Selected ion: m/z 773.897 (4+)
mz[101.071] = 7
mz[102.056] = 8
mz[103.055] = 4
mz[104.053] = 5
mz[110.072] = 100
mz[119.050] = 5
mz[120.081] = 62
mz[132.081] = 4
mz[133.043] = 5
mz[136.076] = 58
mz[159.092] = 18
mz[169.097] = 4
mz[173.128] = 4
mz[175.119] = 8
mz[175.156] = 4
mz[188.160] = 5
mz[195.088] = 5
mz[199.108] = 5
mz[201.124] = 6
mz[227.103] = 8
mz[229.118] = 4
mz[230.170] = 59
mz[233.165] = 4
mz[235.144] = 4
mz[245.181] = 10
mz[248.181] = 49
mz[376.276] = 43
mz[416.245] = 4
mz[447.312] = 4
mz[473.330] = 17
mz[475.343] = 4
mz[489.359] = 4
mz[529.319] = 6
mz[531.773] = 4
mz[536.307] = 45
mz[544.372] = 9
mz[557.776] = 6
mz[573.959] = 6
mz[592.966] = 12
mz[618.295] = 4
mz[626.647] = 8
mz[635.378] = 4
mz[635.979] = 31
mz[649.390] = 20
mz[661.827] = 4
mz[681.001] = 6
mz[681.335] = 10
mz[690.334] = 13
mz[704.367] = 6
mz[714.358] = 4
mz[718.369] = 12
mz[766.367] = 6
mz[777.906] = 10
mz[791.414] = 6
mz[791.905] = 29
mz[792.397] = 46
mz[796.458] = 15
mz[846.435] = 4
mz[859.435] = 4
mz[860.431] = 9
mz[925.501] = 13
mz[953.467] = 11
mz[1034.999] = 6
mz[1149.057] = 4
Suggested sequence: [TMT6plex]-WNFDNRPYIFHGEYVEFLC[Carbamidomethyl]K[TMT6plex] - highly likely, 90%
Modifications: a TMT 6/10/11-plex tag on the N-terminus, carbamidomethylation on C19 and a TMT 6/10/11-plex tag on K20
Monoisotopic mass: 3091.5420 Da
Share of listed intensity explained: 67%
Backbone bonds with an ion: 13 of 19
Precursor neutral mass: 3091.559 Da
Fragment assignments:
mz[101.071] = 7 [?]
mz[102.056] = 8 [imm. E]
mz[103.055] = 4 [?]
mz[104.053] = 5 [?]
mz[110.072] = 100 [imm. H]
mz[119.050] = 5 [?]
mz[120.081] = 62 [imm. F]
mz[132.081] = 4 [?]
mz[133.043] = 5 [imm. C(cam)]
mz[136.076] = 58 [imm. Y]
mz[159.092] = 18 [imm. W]
mz[169.097] = 4 [?]
mz[173.128] = 4 [?]
mz[175.119] = 8 [?]
mz[175.156] = 4 [?]
mz[188.160] = 5 [?]
mz[195.088] = 5 [internal-HG]
mz[199.108] = 5 [?]
mz[201.124] = 6 [internal-VE-28]
mz[227.103] = 8 [?]
mz[229.118] = 4 [internal-VE]
mz[230.170] = 59 [whole tag]
mz[233.165] = 4 [?]
mz[235.144] = 4 [?]
mz[245.181] = 10 [?]
mz[248.181] = 49 [?]
mz[376.276] = 43 [y1]
mz[416.245] = 4 [?]
mz[447.312] = 4 [?]
mz[473.330] = 17 [?]
mz[475.343] = 4 [?]
mz[489.359] = 4 [?]
mz[529.319] = 6 [?]
mz[531.773] = 4 [b6^2]
mz[536.307] = 45 [y2]
mz[544.372] = 9 [?]
mz[557.776] = 6 [?]
mz[573.959] = 6 [b11^3]
mz[592.966] = 12 [b12^3]
mz[618.295] = 4 [?]
mz[626.647] = 8 [?]
mz[635.378] = 4 [?]
mz[635.979] = 31 [b13^3]
mz[649.390] = 20 [y3]
mz[661.827] = 4 [b8^2]
mz[681.001] = 6 [?]
mz[681.335] = 10 [?]
mz[690.334] = 13 [b14^3]
mz[704.367] = 6 [?]
mz[714.358] = 4 [?]
mz[718.369] = 12 [b9^2]
mz[766.367] = 6 [b16^3]
mz[777.906] = 10 [?]
mz[791.414] = 6 [?]
mz[791.905] = 29 [b10^2]
mz[792.397] = 46 [?]
mz[796.458] = 15 [y4]
mz[846.435] = 4 [?]
mz[859.435] = 4 [?]
mz[860.431] = 9 [b11^2]
mz[925.501] = 13 [y5]
mz[953.467] = 11 [b13^2]
mz[1034.999] = 6 [b14^2]
mz[1149.057] = 4 [b16^2]

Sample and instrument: The biological source of the sample is Bos taurus. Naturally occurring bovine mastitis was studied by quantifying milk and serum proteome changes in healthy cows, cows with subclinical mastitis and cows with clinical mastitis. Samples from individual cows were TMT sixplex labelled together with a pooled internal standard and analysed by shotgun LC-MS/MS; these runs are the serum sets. Sample details: material: serum. enzyme=trypsin. Instrument | Q Exactive.